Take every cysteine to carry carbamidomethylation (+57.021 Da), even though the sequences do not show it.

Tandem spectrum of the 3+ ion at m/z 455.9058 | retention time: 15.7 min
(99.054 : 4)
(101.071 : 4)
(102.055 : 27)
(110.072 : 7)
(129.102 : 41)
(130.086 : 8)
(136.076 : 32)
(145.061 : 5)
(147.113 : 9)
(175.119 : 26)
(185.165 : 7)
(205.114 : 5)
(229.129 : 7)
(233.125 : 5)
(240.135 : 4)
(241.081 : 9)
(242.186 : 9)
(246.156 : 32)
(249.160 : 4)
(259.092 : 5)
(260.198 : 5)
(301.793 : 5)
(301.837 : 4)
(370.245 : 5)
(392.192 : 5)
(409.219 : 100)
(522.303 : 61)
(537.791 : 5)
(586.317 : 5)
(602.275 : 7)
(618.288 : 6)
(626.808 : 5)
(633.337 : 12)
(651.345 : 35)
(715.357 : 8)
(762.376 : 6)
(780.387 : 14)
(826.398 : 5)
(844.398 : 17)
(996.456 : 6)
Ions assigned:
175.12: y1 +R
246.16: y2 +A
409.22: y3 +Y
205.11: y3²⁺
522.30: y4 +L
651.35: y5 +E
780.39: y6 +E
996.46: y8 +SE
626.81: y10²⁺ +KQ
242.19: b2 +LK
370.25: b3 +Q
586.32: b5 +SE
715.36: b6 +E
844.40: b7 +E
229.13: y2-NH3
392.19: y3-NH3
633.34: y5-H2O
762.38: y6-H2O
826.40: b7-H2O
241.08: int. EE-H2O
259.09: int. EE
101.07: imm. Q
102.06: imm. E
136.08: imm. Y
Proposed peptide: LKQSEEELYAR
Assignment confidence: 99%
Could also be: -
PTMs: none
Elemental formula: C59H96N16O21
Error: +1.4 ppm
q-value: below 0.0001
Protein: Septin-type G domain-containing protein (SMACR_00919, A0A8S8ZRU6)

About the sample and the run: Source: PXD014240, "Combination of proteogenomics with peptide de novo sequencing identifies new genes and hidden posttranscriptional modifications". Source species: Sordaria macrospora. The protein sample was treated with trypsin for digestion.